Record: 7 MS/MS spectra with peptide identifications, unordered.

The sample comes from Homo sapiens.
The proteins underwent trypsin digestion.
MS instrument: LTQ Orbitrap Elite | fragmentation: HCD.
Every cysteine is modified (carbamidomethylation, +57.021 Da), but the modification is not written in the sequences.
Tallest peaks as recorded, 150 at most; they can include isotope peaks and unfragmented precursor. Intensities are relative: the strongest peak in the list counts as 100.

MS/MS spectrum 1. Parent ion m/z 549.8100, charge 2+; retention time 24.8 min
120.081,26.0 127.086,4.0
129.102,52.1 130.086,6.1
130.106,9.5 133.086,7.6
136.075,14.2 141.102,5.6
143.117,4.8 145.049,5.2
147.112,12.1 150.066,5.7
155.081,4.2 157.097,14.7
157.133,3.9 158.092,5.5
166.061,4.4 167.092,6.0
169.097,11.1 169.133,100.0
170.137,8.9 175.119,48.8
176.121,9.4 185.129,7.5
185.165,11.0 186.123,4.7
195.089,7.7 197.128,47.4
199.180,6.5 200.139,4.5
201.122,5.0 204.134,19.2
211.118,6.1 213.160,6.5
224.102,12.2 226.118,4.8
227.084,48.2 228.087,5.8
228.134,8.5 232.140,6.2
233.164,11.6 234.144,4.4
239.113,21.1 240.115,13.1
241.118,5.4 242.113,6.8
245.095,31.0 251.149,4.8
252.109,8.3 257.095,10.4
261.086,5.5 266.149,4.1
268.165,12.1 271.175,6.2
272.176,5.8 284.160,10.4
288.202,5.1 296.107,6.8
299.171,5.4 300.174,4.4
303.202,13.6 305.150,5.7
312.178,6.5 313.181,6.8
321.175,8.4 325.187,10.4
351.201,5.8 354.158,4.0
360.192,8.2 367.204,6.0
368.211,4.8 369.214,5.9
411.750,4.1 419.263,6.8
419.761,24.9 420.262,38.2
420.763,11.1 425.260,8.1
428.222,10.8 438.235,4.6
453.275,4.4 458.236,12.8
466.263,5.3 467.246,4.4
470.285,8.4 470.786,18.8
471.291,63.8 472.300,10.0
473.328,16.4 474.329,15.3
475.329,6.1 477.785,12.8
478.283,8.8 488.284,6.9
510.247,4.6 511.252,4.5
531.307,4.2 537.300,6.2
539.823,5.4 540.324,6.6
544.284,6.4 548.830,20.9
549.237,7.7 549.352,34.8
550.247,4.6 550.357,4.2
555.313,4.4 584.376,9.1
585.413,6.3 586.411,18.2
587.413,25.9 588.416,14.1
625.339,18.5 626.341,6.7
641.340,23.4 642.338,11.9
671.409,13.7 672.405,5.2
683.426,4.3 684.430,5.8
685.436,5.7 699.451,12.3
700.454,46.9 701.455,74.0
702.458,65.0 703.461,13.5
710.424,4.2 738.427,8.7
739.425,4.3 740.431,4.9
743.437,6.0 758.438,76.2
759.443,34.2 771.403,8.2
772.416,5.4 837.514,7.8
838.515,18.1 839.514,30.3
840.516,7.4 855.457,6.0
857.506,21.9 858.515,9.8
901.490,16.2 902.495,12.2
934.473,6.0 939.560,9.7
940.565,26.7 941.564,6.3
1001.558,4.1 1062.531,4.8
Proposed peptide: GSPVSSLPAVGK
Assignment confidence: 99%
Annotated peaks: 758.438 y8, 471.291 y5, 129.102 y1-H2O, 759.443 y8 isotope, 857.506 y9, 204.134 y2, 671.409 y7, 303.202 y3, 477.785 y10++, 224.102 b3-H2O, 268.165 internal PAV, 147.112 y1, 325.187 internal PAVG, 284.160 internal SPV, 858.515 y9 isotope, 130.106 y1-H2O isotope, 584.376 y6, 478.283 y10++ isotope, 228.134 internal AVG, 242.113 b3, 130.086 y1-NH3, 369.214 internal SLPA, 740.431 y8-H2O, 186.123 y2-H2O, 266.149 internal SPV-H2O

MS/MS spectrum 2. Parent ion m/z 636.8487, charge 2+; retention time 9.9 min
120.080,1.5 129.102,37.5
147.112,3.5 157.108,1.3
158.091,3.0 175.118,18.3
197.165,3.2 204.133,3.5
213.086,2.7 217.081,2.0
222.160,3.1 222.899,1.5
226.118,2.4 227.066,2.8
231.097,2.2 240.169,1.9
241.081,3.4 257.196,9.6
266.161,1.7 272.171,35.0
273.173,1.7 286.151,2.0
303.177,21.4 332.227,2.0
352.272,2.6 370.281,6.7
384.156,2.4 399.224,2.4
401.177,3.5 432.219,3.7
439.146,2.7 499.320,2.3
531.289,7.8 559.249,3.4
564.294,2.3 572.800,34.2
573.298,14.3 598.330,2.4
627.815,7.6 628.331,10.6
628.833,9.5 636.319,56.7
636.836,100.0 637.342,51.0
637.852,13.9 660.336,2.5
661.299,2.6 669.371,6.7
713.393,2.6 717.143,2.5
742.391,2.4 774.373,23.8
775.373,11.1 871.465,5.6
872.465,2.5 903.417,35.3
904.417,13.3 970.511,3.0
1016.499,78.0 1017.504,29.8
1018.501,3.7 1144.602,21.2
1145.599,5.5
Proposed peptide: KKLENEVEQR
Assignment confidence: 99%
Annotated peaks: 1016.499 y8, 903.417 y7, 572.800 y9++, 1017.504 y8 isotope, 774.373 y6, 303.177 y2, 1144.602 y9, 175.118 y1, 573.298 y9++ isotope, 904.417 y7 isotope, 775.373 y6 isotope, 628.331 p-NH3++, 257.196 b2, 628.833 p-NH3++ isotope, 531.289 y4, 370.281 b3, 1145.599 y9 isotope, 432.219 y3, 1018.501 y8 2nd isotope, 158.091 y1-NH3, 970.511 b8, 352.272 b3-H2O, 660.336 y5, 564.294 y9-NH3++, 499.320 b4, 286.151 y2-NH3, 240.169 b2-NH3, 157.108 y1-H2O

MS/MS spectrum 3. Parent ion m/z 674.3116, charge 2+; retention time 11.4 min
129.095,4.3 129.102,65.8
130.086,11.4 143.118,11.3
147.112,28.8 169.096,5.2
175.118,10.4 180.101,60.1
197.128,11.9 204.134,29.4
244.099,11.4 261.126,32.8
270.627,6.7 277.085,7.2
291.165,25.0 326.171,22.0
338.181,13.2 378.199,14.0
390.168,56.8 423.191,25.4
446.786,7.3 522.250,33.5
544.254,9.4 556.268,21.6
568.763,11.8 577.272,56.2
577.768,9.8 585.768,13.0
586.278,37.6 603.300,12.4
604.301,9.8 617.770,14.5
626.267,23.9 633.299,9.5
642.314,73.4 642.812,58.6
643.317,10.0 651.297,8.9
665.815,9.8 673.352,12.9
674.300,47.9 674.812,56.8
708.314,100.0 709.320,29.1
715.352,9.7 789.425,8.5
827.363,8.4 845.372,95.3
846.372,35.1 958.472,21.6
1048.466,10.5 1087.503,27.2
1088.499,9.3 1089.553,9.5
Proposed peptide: LM(+15.99)ELHGEGSSSGK
Assignment confidence: 99%
Annotated peaks: 708.314 y8, 845.372 y9, 642.314 p-CH4SO++, 129.102 y1-H2O, 642.812 p-CH4SO++ isotope, 390.168 b3, 846.372 y9 isotope, 522.250 y6, 261.126 b2, 204.134 y2, 709.320 y8 isotope, 147.112 y1, 1087.503 y11, 423.191 y9++, 291.165 y3, 326.171 b3-CH4SO, 617.770 y12++, 378.199 y4, 585.768 y12-CH4SO++, 197.128 b2-CH4SO, 130.086 y1-NH3, 643.317 p-CH4SO++ 2nd isotope, 544.254 y11++, 1088.499 y11 isotope, 651.297 y7, 827.363 y9-H2O, 277.085 internal M(+15.99)E

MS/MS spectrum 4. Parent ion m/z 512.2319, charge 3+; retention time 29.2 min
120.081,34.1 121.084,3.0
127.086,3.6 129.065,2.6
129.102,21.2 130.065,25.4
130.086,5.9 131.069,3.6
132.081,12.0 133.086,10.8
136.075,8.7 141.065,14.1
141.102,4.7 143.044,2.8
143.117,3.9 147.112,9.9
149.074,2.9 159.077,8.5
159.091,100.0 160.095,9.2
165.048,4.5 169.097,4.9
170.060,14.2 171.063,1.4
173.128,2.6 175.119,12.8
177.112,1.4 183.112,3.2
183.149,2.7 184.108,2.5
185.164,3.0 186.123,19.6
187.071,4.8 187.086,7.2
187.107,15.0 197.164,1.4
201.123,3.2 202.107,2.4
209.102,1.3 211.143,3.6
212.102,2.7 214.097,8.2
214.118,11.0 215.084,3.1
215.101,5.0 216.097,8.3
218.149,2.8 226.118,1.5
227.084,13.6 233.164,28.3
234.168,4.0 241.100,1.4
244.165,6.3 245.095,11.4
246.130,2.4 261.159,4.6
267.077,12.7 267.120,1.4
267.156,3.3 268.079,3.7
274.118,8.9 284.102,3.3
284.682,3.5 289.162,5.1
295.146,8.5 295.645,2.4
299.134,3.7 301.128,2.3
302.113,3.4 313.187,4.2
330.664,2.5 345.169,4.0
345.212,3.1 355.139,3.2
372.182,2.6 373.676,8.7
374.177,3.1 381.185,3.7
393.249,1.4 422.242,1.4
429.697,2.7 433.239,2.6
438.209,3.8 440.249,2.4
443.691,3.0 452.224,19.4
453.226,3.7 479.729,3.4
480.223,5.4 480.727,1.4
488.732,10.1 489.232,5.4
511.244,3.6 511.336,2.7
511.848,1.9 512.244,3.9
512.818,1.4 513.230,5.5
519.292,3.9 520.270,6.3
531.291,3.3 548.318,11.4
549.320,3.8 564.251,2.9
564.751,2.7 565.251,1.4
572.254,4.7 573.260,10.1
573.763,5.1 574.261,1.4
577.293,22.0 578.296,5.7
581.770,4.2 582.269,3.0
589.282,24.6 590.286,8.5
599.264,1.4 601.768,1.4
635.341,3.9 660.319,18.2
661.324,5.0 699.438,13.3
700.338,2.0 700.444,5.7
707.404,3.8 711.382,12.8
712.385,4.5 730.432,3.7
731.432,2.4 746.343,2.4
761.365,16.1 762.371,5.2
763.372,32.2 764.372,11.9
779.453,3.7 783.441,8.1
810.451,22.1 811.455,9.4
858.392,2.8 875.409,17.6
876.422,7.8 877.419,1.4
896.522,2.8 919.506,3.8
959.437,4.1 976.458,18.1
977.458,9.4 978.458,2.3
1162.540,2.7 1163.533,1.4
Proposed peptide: ADWWTNTAHYNR
Assignment confidence: 99%
Annotated peaks: 159.091 immonium W, 589.282 y4, 452.224 y3, 660.319 y5, 976.458 y8, 875.409 y7, 761.365 y6, 175.119 y1, 573.260 y9-NH3++, 488.732 y8++, 977.458 y8 isotope, 160.095 immonium W isotope, 136.075 immonium Y, 590.286 y4 isotope, 159.077 a2, 295.146 y4++, 489.232 y8++ isotope, 480.223 y8-NH3++, 762.371 y6 isotope, 573.763 y9-NH3++ isotope, 289.162 y2, 661.324 y5 isotope, 187.071 b2, 572.254 y4-NH3, 581.770 y9++, 959.437 y8-NH3, 438.209 y7++, 381.185 y6++, 453.226 y3 isotope, 479.729 y8-H2O++, 355.139 b3-H2O, 582.269 y9++ isotope, 858.392 y7-NH3, 1162.540 y9, 429.697 y7-NH3++, 372.182 y6-H2O++, 330.664 y5++, 295.645 y4++ isotope, 978.458 y8 2nd isotope, 480.727 y8-NH3++ isotope, 574.261 y9-NH3++ 2nd isotope

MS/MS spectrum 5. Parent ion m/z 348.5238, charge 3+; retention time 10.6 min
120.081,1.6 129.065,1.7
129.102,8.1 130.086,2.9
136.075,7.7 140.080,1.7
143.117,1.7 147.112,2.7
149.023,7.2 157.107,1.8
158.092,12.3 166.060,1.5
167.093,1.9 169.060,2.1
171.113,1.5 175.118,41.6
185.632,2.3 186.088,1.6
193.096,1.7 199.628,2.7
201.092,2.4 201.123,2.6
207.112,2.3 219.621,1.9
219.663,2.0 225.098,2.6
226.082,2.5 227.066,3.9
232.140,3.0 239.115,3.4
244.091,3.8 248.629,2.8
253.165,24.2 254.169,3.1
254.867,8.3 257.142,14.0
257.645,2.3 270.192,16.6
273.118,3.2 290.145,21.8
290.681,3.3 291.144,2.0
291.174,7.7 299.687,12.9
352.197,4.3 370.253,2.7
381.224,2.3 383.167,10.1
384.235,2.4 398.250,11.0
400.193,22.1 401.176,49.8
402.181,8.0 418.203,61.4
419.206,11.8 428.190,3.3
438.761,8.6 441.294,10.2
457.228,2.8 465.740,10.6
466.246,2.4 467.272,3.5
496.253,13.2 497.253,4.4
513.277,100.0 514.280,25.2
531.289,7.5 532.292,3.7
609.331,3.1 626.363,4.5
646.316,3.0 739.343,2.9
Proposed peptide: LRQDLQDR
Assignment confidence: 99%
Annotated peaks: 513.277 b4, 418.203 y3, 401.176 y3-NH3, 175.118 y1, 514.280 b4 isotope, 253.165 b2-NH3, 400.193 y3-H2O, 290.145 y2, 270.192 b2, 257.142 b4++, 496.253 b4-NH3, 158.092 y1-NH3, 419.206 y3 isotope, 398.250 b3, 465.740 y7++, 402.181 y3-NH3 isotope, 531.289 y4, 626.363 b5, 497.253 b4-NH3 isotope, 244.091 internal QD, 532.292 y4 isotope, 273.118 y2-NH3, 609.331 b5-NH3, 254.169 b2-NH3 isotope, 646.316 y5, 248.629 b4-NH3++, 457.228 y7-NH3++, 199.628 b3++, 370.253 a3, 201.092 y3-NH3++, 466.246 y7++ isotope, 257.645 b4++ isotope, 381.224 b3-NH3, 157.107 y1-H2O

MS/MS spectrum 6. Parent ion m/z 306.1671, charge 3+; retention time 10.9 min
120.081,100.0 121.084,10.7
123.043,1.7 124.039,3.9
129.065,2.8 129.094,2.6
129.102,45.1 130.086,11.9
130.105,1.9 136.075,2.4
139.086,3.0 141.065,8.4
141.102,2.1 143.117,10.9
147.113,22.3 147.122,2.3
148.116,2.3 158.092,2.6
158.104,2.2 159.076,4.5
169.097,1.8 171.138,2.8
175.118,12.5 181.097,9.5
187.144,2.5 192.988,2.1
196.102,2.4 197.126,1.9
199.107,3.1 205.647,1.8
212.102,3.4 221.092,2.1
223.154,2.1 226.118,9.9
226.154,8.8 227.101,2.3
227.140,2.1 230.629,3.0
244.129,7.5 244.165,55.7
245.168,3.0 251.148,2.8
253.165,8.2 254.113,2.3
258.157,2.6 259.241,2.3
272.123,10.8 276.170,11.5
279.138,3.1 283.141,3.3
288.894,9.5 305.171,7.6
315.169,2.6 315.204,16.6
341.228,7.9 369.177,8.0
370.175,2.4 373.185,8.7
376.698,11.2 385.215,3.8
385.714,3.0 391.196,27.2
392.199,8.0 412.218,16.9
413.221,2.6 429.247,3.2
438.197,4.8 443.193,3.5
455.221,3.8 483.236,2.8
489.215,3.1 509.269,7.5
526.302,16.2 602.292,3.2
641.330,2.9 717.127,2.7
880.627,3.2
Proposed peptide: FKDPNAPK
Assignment confidence: 99%
Annotated peaks: 120.081 immonium F, 244.165 y2, 129.102 y1-H2O, 391.196 b3, 147.113 y1, 412.218 y4-NH3, 315.204 y3, 526.302 y5, 130.086 y1-NH3, 276.170 b2, 376.698 y7-NH3++, 121.084 immonium F isotope, 226.154 y2-H2O, 373.185 b3-H2O, 392.199 b3 isotope, 509.269 y5-NH3, 244.129 internal KD, 455.221 internal KDPN, 385.215 y7++, 212.102 internal PN, 283.141 internal PNA, 429.247 y4, 602.292 b5, 245.168 y2 isotope, 385.714 y7++ isotope, 641.330 y6, 413.221 y4-NH3 isotope, 258.157 b2-H2O, 196.102 b3++, 148.116 y1 isotope, 158.104 y3++, 141.102 internal AP-CO, 227.140 y2-NH3, 130.105 y1-H2O isotope, 169.097 internal AP

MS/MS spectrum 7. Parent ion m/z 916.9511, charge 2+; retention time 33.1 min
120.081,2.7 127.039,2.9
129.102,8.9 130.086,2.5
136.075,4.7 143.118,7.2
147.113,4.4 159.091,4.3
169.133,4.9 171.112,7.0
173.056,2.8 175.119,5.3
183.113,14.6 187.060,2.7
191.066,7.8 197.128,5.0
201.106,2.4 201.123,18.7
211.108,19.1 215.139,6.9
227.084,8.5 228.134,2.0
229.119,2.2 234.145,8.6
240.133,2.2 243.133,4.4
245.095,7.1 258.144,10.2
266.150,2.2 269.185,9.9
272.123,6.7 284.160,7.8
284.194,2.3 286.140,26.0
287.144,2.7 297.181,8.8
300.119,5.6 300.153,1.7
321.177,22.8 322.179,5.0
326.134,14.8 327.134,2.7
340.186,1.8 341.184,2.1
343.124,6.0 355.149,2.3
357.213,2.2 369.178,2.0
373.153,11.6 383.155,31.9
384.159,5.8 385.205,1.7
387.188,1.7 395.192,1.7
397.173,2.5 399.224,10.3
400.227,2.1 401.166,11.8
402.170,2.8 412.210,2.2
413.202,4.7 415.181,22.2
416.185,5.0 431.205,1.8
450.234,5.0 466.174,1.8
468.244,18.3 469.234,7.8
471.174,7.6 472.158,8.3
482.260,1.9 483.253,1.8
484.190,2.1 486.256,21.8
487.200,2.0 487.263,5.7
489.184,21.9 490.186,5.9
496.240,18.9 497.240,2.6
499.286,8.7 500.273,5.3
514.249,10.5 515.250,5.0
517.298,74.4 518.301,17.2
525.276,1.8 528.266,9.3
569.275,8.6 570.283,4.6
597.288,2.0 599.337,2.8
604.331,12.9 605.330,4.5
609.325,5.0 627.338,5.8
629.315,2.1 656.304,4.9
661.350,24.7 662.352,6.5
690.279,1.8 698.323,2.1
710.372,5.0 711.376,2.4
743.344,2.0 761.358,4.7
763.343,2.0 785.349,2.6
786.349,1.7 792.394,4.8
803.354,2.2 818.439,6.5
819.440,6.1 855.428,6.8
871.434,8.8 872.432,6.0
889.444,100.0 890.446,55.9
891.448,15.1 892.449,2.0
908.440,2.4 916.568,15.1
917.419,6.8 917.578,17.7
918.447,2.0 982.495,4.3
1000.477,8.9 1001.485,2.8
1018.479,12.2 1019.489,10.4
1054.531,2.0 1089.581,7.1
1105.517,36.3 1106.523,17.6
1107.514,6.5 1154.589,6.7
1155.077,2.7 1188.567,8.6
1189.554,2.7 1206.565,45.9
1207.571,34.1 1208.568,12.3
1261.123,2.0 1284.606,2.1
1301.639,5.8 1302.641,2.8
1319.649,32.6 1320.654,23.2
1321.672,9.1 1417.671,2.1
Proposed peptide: EVDGLLTSEPMGSPVSSK
Assignment confidence: 99%
Annotated peaks: 889.444 y9, 517.298 y5, 890.446 y9 isotope, 1206.565 y12, 1105.517 y11, 1207.571 y12 isotope, 1319.649 y13, 383.155 b4-H2O, 286.140 internal DGL, 661.350 y7, 1320.654 y13 isotope, 321.177 y3, 415.181 internal TSEP, 486.256 a5, 211.108 b2-H2O, 496.240 b5-H2O, 201.123 a2, 1106.523 y11 isotope, 518.301 y5 isotope, 891.448 y9 2nd isotope, 326.134 b3-H2O, 604.331 y6, 1208.568 y12 2nd isotope, 1018.479 y10, 401.166 b4, 373.153 internal PMGS, 514.249 b5, 1019.489 y10 isotope, 399.224 internal DGLL, 1000.477 y10-H2O, 129.102 y1-H2O, 871.434 y9-H2O, 499.286 y5-H2O, 234.145 y2, 569.275 internal PMGSPV, 284.160 internal SPV, 143.118 internal GL-CO, 171.112 internal GL, 215.139 internal LT, 272.123 internal VDG, 662.352 y7 isotope, 872.432 y9-H2O isotope, 1301.639 y13-H2O, 627.338 b6, 384.159 b4-H2O isotope, 487.263 a5 isotope, 500.273 y5-NH3, 609.325 b6-H2O, 515.250 b5 isotope, 322.179 y3 isotope, 197.128 internal PV, 416.185 internal TSEP isotope, 710.372 b7-H2O, 169.133 internal PV-CO, 792.394 y8, 570.283 internal PMGSPV isotope, 605.330 y6 isotope, 147.113 y1, 173.056 internal DG, 1302.641 y13-H2O isotope, 1001.485 y10-H2O isotope, 402.170 b4 isotope, 599.337 a6, 287.144 internal DGL isotope, 327.134 b3-H2O isotope, 497.240 b5-H2O isotope, 130.086 y1-NH3, 711.376 b7-H2O isotope, 908.440 p-NH3++, 284.194 internal GLL, 229.119 b2, 266.150 internal SPV-H2O, 400.227 internal DGLL isotope, 341.184 internal GSPV, 892.449 y9 3rd isotope, 385.205 internal VDGL